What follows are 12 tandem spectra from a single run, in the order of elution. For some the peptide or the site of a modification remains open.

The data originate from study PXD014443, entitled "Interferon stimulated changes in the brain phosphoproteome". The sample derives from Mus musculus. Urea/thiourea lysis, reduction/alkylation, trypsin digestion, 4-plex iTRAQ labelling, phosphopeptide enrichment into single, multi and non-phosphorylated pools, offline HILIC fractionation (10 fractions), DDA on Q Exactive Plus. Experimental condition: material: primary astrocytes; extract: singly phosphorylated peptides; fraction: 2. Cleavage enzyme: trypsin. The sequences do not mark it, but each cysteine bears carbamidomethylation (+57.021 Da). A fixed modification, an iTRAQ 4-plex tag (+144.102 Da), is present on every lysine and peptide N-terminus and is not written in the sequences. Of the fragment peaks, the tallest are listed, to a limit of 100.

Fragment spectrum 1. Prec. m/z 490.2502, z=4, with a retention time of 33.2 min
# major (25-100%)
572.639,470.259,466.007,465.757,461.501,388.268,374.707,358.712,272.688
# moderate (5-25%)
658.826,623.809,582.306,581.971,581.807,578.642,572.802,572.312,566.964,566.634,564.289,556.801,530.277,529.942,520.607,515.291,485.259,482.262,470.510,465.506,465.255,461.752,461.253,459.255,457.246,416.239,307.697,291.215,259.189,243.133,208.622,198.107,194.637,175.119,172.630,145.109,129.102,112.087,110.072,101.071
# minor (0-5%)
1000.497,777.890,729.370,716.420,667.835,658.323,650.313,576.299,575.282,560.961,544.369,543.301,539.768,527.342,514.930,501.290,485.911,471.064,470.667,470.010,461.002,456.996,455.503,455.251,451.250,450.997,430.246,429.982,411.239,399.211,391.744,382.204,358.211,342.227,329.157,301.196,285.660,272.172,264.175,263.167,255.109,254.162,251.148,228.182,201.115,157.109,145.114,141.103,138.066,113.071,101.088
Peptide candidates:
* RDS(ph)SGGAKDGDRPK 90%
* RDSS(ph)GGAKDGDRPK 5%
What each peak is for the first candidate: R-NH3 immonium at 112.087, cleaved tag at 145.109, y2(2+) at 194.637, b2(2+) at 208.622, b3-H3PO4(2+) at 243.133, y3-NH3(2+) at 264.175, y3(2+) at 272.688, y1 at 291.215, int GDR at 329.157, y5(2+) at 358.712, y2 at 388.268, b2-NH3 at 399.211, y9(3+) at 411.239, b2 at 416.239, y10(3+) at 430.246, y11(3+) at 459.255, prec-H3PO4(4+) at 465.757, prec-H3PO4(4+)+i at 466.007, b3-H3PO4 at 485.259, b8-H3PO4(2+) at 515.291, y3-NH3 at 527.342, y3 at 544.369, b9-H3PO4(2+) at 572.802, b11-H3PO4(2+) at 658.826, y5 at 716.420

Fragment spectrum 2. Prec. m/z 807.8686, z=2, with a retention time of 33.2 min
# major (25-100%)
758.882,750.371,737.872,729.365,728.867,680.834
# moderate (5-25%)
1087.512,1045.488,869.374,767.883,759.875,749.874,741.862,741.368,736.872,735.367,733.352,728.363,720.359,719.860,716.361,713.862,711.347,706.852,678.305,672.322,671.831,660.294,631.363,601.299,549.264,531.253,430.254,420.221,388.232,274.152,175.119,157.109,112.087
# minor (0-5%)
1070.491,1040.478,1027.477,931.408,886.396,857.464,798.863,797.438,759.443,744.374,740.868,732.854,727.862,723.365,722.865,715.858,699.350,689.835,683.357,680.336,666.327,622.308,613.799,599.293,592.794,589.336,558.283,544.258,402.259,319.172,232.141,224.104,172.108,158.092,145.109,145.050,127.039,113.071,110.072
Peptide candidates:
* ERPSS(ph)REETSGR 50%
* ERPS(ph)SREETSGR 45%
What each peak is for the first candidate: R-NH3 immonium at 112.087, cleaved tag at 145.109, y1-H2O at 157.109, y1-NH3 at 158.092, y1 at 175.119, y2 at 232.141, b1 at 274.152, y3 at 319.172, a2 at 402.259, y4 at 420.221, b2 at 430.254, y5-H2O at 531.253, y10-H3PO4(2+) at 544.258, y5 at 549.264, y11-H3PO4(2+) at 622.308, y6-H2O at 660.294, b11-H3PO4(2+) at 671.831, y6 at 678.305, b5-H3PO4 at 683.357, prec-H3PO4(2+) at 758.882, prec-H2O(2+) at 798.863, y10-H3PO4 at 1087.512

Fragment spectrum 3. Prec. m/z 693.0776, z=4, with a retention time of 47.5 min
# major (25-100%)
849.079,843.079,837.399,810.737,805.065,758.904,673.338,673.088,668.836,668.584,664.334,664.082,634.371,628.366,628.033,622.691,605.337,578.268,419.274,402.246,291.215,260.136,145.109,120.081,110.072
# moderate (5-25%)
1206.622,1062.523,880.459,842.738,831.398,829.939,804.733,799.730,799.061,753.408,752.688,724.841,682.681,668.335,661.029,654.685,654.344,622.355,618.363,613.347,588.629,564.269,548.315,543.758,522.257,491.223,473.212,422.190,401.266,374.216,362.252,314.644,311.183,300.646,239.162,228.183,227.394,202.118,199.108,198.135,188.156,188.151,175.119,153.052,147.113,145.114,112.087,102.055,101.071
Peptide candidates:
* DSGSHSQSRS(ph)PGRPTQGAFGEQK 95%
What each peak is: Q immonium at 101.071, E immonium at 102.055, H immonium at 110.072, R-NH3 immonium at 112.087, F immonium at 120.081, cleaved tag at 145.109, b1 at 260.136, y1 at 291.215, int PGR at 311.183, b5(2+) at 314.644, y2-H2O at 401.266, y2-NH3 at 402.246, y2 at 419.274, b7(2+) at 422.190, b4-H2O at 473.212, b4 at 491.223, b9(2+) at 543.758, y3 at 548.315, b10-H3PO4(2+) at 578.268, y4 at 605.337, prec-H3PO4(4+) at 668.584, prec-H3PO4(4+)+i at 668.836, y13(2+) at 758.904, y22(3+) at 837.399, y7 at 880.459, y10 at 1206.622

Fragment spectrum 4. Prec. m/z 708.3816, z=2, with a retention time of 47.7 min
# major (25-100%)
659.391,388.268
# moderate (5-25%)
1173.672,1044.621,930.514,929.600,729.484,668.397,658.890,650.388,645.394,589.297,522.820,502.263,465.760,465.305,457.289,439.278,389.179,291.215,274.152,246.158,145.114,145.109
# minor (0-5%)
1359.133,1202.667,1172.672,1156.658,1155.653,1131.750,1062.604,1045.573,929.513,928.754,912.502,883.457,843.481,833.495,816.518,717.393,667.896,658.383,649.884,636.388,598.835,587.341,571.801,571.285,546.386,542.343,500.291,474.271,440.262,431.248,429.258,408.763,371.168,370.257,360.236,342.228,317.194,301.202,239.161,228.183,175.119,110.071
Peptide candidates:
* EDLSKS(ph)PK 99%
What each peak is: cleaved tag at 145.109, a1 at 246.158, b1 at 274.152, y1 at 291.215, int SK-H2O at 342.228, int SK at 360.236, y2-H2O at 370.257, b2-H2O at 371.168, y2 at 388.268, b2 at 389.179, y5-H3PO4(2+) at 408.763, b5(2+) at 431.248, y3-H3PO4 at 457.289, y6-H3PO4(2+) at 465.305, b6-H3PO4(2+) at 465.760, a3 at 474.271, b3 at 502.263, y7-H3PO4(2+) at 522.820, b4-H2O at 571.285, y7(2+) at 571.801, b4 at 589.297, prec-H3PO4(2+) at 659.391, y4-H3PO4 at 729.484, y5-H3PO4 at 816.518, b5-H2O at 843.481, y6-H3PO4 at 929.600, b6-H3PO4 at 930.514, y7-H3PO4 at 1044.621

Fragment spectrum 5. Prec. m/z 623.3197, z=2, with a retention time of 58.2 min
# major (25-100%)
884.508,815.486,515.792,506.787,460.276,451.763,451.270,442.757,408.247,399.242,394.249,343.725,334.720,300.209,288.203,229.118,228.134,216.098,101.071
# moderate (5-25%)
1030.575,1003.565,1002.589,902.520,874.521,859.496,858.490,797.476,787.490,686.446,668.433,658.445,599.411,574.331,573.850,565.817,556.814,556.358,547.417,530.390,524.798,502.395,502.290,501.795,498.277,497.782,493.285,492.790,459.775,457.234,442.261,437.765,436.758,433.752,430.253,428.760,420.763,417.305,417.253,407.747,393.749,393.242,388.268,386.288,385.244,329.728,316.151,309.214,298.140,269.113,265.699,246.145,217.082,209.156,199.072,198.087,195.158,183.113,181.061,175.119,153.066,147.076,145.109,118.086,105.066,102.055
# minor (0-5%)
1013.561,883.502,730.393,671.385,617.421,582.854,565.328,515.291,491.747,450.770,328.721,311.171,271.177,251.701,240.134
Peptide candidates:
* KLSS(ph)ESQV 85%
* KLS(ph)SESQV 10%
What each peak is for the first candidate: Q immonium at 101.071, E immonium at 102.055, y1 at 118.086, cleaved tag at 145.109, y2-H2O at 228.134, y2-NH3 at 229.118, y2 at 246.145, y3-NH3 at 316.151, b4-H3PO4(2+) at 343.725, b5-H3PO4(2+) at 408.247, b1 at 417.305, b6-H3PO4(2+) at 451.763, b5(2+) at 457.234, b6-H2O(2+) at 491.747, a2 at 502.395, b7-H3PO4(2+) at 515.792, b2 at 530.390, prec-H3PO4(2+) at 574.331, b3-H2O at 599.411, b3 at 617.421, b4-H3PO4 at 686.446, b5-H3PO4 at 815.486, b6-H3PO4 at 902.520, b7-H3PO4 at 1030.575

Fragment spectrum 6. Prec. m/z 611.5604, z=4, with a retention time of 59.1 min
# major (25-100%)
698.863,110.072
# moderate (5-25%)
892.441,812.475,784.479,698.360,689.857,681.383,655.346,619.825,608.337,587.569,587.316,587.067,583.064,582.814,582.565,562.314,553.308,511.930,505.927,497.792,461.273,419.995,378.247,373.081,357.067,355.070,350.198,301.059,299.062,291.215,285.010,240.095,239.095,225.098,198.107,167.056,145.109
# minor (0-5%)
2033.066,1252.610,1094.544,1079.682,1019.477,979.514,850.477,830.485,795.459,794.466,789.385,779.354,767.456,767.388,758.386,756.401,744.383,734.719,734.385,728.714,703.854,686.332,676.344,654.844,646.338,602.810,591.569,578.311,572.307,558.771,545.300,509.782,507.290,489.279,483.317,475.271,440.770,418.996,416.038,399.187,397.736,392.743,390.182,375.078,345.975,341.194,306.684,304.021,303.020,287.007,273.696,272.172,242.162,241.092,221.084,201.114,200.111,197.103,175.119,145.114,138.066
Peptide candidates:
* RLS(ph)ESLHSADENKTESK 99%
What each peak is: H immonium at 110.072, cleaved tag at 145.109, int HS-CO at 197.103, int HS at 225.098, b3-H3PO4(2+) at 242.162, y1 at 291.215, b4-H3PO4(2+) at 306.684, b5-H3PO4(2+) at 350.198, y2 at 378.247, b5-H2O(2+) at 390.182, b5(2+) at 399.187, y5(2+) at 440.770, b7-H3PO4(2+) at 475.271, b3-H3PO4 at 483.317, y3-H2O at 489.279, y6(2+) at 497.792, y3 at 507.290, y11(3+) at 511.930, b8-H2O(2+) at 558.771, y7(2+) at 562.314, prec-H3PO4(4+) at 587.067, prec-H3PO4(4+)+i at 587.316, prec-H3PO4(4+)+2i at 587.569, y4 at 608.337, y8(2+) at 619.825, y9-H2O(2+) at 646.338, y9(2+) at 655.346, b11-H3PO4(2+) at 676.344, y10-H2O(2+) at 689.857, y10(2+) at 698.863, y11-H2O(2+) at 758.386, y11(2+) at 767.388, b5-H2O at 779.354, b6-H3PO4 at 812.475, b6-H2O at 892.441

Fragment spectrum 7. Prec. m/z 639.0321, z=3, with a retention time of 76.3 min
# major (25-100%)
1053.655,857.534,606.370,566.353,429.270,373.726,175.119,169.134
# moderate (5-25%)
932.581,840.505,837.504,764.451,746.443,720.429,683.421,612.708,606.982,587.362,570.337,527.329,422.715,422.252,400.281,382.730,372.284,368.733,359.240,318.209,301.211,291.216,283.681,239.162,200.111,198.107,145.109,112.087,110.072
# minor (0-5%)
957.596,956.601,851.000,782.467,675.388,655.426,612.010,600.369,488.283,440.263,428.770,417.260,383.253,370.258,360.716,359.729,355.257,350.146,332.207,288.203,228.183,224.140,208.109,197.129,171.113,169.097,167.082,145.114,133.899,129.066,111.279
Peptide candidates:
* RVPS(ph)PTPVPKEAIR 98%
What each peak is: R-NH3 immonium at 112.087, cleaved tag at 145.109, int VP-CO at 169.134, y1 at 175.119, int VP at 197.129, b4-H3PO4(2+) at 283.681, y2 at 288.203, b1 at 301.211, b5-H3PO4(2+) at 332.207, y3 at 359.240, int PK at 370.258, a2 at 372.284, b6-H3PO4(2+) at 382.730, b2-NH3 at 383.253, b2 at 400.281, b6-H2O(2+) at 422.715, y6(2+) at 429.270, y4 at 488.283, y8(2+) at 527.329, b4-H3PO4 at 566.353, int PKEA at 570.337, prec-H3PO4(3+) at 606.370, int PKEAI at 683.421, b6-H3PO4 at 764.451, y6-NH3 at 840.505, y6 at 857.534, y7 at 956.601, y7+i at 957.596, y8 at 1053.655

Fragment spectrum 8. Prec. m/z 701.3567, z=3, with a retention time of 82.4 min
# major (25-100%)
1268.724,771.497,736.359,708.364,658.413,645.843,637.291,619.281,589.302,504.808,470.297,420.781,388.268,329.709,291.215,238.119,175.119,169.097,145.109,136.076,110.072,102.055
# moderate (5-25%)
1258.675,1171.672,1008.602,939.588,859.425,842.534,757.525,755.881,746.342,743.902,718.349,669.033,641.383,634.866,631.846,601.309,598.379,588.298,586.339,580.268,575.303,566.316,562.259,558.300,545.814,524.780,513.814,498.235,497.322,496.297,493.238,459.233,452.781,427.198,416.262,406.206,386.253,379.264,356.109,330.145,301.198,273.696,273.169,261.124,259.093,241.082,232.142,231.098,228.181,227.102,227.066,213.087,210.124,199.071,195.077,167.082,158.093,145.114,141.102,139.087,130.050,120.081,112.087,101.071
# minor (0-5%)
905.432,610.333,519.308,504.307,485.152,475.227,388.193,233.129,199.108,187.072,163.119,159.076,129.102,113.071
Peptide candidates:
* SSSSSGVPYS(ph)PAIPNKR 99%
What each peak is: R-NH3 immonium at 112.087, Y immonium at 136.076, int PA-CO at 141.102, cleaved tag at 145.109, y1-NH3 at 158.093, int PA at 169.097, y1 at 175.119, b1 at 232.142, int PY-CO at 233.129, int PY at 261.124, y4(2+) at 329.709, y5(2+) at 386.253, b3-H2O at 388.193, b3 at 406.206, y7(2+) at 470.297, b4-H2O at 475.227, b4 at 493.238, y8-H3PO4(2+) at 504.808, b5-H2O at 562.259, b5 at 580.268, y9-H3PO4(2+) at 586.339, b6-H2O at 619.281, y10-H3PO4(2+) at 634.866, b6 at 637.291, y4-NH3 at 641.383, y4 at 658.413, a7 at 708.364, b7-H2O at 718.349, b7 at 736.359, y5 at 771.497, y6 at 842.534, y7 at 939.588, y8-H3PO4 at 1008.602, y9-H3PO4 at 1171.672, y10-H3PO4 at 1268.724

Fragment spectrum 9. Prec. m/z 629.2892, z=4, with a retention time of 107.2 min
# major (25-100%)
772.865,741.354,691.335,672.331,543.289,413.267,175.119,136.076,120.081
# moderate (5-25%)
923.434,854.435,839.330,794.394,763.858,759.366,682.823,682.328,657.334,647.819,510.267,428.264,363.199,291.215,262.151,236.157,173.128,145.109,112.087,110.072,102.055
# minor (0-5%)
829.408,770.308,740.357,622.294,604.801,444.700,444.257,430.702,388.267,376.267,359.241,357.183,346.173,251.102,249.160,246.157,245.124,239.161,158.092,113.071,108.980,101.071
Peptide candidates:
* TLS(ph)DESIYSSQREHFFTSR 99%
What each peak is: Q immonium at 101.071, E immonium at 102.055, H immonium at 110.072, R-NH3 immonium at 112.087, F immonium at 120.081, Y immonium at 136.076, cleaved tag at 145.109, y1-NH3 at 158.092, y1 at 175.119, y2-NH3 at 245.124, b1 at 246.157, int YS at 251.102, y2 at 262.151, y3-NH3 at 346.173, b2 at 359.241, y3 at 363.199, b3-H3PO4 at 428.264, y4 at 510.267, b4-H3PO4 at 543.289, prec-H3PO4(4+) at 604.801, y10(2+) at 647.819, y5 at 657.334, b5-H3PO4 at 672.331, y11-H2O(2+) at 682.328, y11-NH3(2+) at 682.823, y11(2+) at 691.335, b6-H3PO4 at 759.366, y12-H2O(2+) at 763.858, b5 at 770.308, y12(2+) at 772.865, y6 at 794.394, y13(2+) at 829.408, b6-H2O at 839.330, y7 at 923.434

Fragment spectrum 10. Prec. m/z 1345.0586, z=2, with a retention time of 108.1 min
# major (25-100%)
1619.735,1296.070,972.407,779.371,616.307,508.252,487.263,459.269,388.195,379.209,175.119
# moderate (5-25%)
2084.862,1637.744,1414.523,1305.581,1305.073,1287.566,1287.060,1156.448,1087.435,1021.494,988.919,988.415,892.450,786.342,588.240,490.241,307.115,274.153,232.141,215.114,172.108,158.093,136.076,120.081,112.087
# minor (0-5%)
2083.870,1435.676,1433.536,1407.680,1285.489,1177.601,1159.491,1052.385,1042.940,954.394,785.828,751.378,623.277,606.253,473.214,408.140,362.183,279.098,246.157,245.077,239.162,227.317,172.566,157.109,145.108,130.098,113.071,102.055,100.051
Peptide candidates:
* ENVEYIEREES(ph)DGEYDEFGR 99%
What each peak is: E immonium at 102.055, R-NH3 immonium at 112.087, F immonium at 120.081, Y immonium at 136.076, y1-H2O at 157.109, y1-NH3 at 158.093, y1 at 175.119, y2-NH3 at 215.114, y2 at 232.141, int DE at 245.077, a1 at 246.157, b1 at 274.153, int YD at 279.098, y3-NH3 at 362.183, y3 at 379.209, b2 at 388.195, int EYD at 408.140, a3 at 459.269, b3 at 487.263, y4-H2O at 490.241, y4 at 508.252, y5-NH3 at 606.253, b4 at 616.307, y5 at 623.277, a5 at 751.378, b5 at 779.371, y13-H3PO4(2+) at 785.828, y6 at 786.342, b6 at 892.450, y8-H2O at 954.394, y8 at 972.407, y16-H3PO4(2+) at 988.415, y16-H3PO4(2+)+i at 988.919, b7 at 1021.494, y9 at 1087.435, y10-H3PO4 at 1156.448, y19-H3PO4(2+) at 1159.491, b8 at 1177.601, y11-H3PO4 at 1285.489, prec-H3PO4(2+) at 1296.070, a10 at 1407.680, b10 at 1435.676, b12-H3PO4 at 1619.735, b16-H3PO4 at 2083.870, b16-H3PO4+i at 2084.862

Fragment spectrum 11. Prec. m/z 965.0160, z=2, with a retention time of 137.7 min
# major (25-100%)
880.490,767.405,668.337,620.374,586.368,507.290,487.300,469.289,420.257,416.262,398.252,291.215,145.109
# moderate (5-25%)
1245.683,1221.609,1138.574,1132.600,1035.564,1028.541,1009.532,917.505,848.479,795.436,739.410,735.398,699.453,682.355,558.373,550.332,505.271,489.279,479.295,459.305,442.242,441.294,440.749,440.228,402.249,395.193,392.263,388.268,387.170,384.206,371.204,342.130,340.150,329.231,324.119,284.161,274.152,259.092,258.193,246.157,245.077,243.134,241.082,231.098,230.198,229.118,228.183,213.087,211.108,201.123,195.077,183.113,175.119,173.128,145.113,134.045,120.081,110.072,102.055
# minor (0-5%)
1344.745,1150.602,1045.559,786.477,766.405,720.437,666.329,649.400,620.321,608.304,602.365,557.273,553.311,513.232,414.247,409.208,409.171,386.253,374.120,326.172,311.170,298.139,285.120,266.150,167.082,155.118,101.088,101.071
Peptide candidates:
* LASAVLSQS(ph)LDLSEK 98%
What each peak is: Q immonium at 101.071, E immonium at 102.055, cleaved tag at 145.109, int LS-CO at 173.128, int LS-H2O at 183.113, int LS at 201.123, int LD at 229.118, a1 at 230.198, b1 at 258.193, y1 at 291.215, b2 at 329.231, a3 at 388.268, b3-H2O at 398.252, y2-H2O at 402.249, b3 at 416.262, y2 at 420.257, a4 at 459.305, b4-H2O at 469.289, b4 at 487.300, y3-H2O at 489.279, y3 at 507.290, a5 at 558.373, b5 at 586.368, y4-H2O at 602.365, y4 at 620.374, b6 at 699.453, y5 at 735.398, b7 at 786.477, y6 at 848.479, y7-H3PO4 at 917.505, y8-H3PO4 at 1045.559, y9-H3PO4 at 1132.600, y10-H3PO4 at 1245.683, y11-H3PO4 at 1344.745

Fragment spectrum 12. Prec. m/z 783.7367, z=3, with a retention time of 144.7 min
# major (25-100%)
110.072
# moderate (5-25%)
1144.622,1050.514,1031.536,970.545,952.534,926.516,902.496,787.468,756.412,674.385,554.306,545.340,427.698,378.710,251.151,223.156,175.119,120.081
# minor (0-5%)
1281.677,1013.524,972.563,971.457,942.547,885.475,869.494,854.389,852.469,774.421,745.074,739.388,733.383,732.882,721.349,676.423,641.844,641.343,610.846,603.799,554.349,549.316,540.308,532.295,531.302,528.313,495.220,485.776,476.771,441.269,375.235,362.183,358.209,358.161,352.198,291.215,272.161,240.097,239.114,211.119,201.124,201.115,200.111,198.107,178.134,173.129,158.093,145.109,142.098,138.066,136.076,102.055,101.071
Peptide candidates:
* RAS(ph)LSDLTHLEDIEGLTVR 85%
* RASLS(ph)DLTHLEDIEGLTVR 10%
What each peak is for the first candidate: E immonium at 102.055, H immonium at 110.072, cleaved tag at 145.109, y1-NH3 at 158.093, int LS-CO at 173.129, y1 at 175.119, int LS at 201.124, int TH-CO at 211.119, int HL-CO at 223.156, int TH at 239.114, int HL at 251.151, int GLT at 272.161, int LTH at 352.198, int LED at 358.161, y3-NH3 at 358.209, y3 at 375.235, b6-H3PO4(2+) at 378.710, b6(2+) at 427.698, b3-H3PO4 at 441.269, b8-H3PO4(2+) at 485.776, int HLED at 495.220, y5-NH3 at 528.313, y5 at 545.340, b9-H3PO4(2+) at 554.306, b4-H3PO4 at 554.349, b10-H3PO4(2+) at 610.846, y11(2+) at 641.343, y11(2+)+i at 641.844, y6 at 674.385, b5-H2O at 721.349, b12-H3PO4(2+) at 732.882, b12-H3PO4(2+)+i at 733.383, b6-H3PO4 at 756.412, y7 at 787.468, b6 at 854.389, b7-H3PO4 at 869.494, y8-NH3 at 885.475, y8 at 902.496, b8-H3PO4 at 970.545, y9-H2O at 1013.524, y9 at 1031.536, b8-H2O at 1050.514, y10 at 1144.622, y11 at 1281.677